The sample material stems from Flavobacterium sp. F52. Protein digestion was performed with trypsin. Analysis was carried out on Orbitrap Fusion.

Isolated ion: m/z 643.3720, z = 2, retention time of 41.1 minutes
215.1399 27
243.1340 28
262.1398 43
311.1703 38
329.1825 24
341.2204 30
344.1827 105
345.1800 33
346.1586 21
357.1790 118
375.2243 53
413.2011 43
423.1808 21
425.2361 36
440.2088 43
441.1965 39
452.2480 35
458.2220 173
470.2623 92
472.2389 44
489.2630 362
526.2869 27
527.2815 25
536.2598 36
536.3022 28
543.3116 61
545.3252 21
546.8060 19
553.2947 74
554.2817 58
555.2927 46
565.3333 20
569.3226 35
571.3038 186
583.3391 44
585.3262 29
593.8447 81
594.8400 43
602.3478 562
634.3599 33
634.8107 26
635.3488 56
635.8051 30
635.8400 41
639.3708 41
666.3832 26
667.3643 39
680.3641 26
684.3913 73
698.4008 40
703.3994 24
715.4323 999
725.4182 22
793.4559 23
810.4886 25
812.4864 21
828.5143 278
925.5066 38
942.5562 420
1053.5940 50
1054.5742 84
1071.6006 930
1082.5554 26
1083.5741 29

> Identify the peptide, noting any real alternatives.
TIENILINLDK
Match confidence: very high

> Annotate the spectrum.
ion	m/z
y2 +DK	262.1398
y3 +L	375.2243
y4 +N	489.2630
y5 +I	602.3478
y6 +L	715.4323
y7 +I	828.5143
y8 +N	942.5562
y9 +E	1071.6006
y9²⁺	536.3022
b2 +TI	215.1399
b3 +E	344.1827
b4 +N	458.2220
b5 +I	571.3038
b6 +L	684.3913
y4-NH3	472.2389
y5-NH3	585.3262
y6-NH3	698.4008
y9-H2O	1053.5940
y9-NH3	1054.5742
b4-H2O	440.2088
b4-NH3	441.1965
b5-H2O	553.2947
b5-NH3	554.2817
b6-H2O	666.3832
b6-NH3	667.3643
a5	543.3116
prec-H2O²⁺	634.3599
int(IE)	243.1340
int(IENI)	470.2623

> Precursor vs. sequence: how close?
Calculated m/z: 643.3717; error: +0.4 ppm.

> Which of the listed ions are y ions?
y2, y3, y4, y5, y6, y7, y8 and y9.

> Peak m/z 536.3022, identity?
Peak m/z 536.3022 -> y9²⁺: the last 9 residues (ENILINLDK), charge 2+.

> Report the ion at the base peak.
The signal at m/z 715.4323 corresponds to y6, namely the last 6 residues (LINLDK), charge 1+.